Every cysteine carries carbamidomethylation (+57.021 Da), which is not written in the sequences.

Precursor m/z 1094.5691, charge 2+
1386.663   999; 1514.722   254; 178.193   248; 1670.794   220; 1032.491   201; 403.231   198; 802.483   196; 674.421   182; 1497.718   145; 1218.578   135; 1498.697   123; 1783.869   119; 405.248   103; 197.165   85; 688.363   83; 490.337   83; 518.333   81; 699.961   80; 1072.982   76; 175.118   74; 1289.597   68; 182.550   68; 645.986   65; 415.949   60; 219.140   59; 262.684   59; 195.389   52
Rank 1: KYLLGVQPAWGSAEAVDIDR, 99%
Modified residues: none; Formula: C99H154N26O30; Monoisotopic mass: 2187.1324 Da; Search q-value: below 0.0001; Protein match: Mitochondrial-processing peptidase subunit alpha (PMPCA, Q10713); Residues: 269-288; Taxon: Homo sapiens
Fragment ions:
- 175.118: y1
- 403.231: y3
- 688.363: y6
- 1032.491: y10
- 1218.578: y11
- 1289.597: y12
- 1386.663: y13
- 1514.722: y14
- 1670.794: y16
- 1783.869: y17
- 405.248: b3
- 518.333: b4
- 674.421: b6
- 802.483: b7
- 490.337: a4

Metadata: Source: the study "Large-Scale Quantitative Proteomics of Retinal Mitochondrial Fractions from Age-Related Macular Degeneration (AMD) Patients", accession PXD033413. Sample origin: Homo sapiens. Experimental condition: material: retinal pigment epithelium, organelle-enriched fraction; clinical group: early AMD (Minnesota Grading System stage 2). Proteolysis was carried out with trypsin. Run on Orbitrap Fusion Lumos.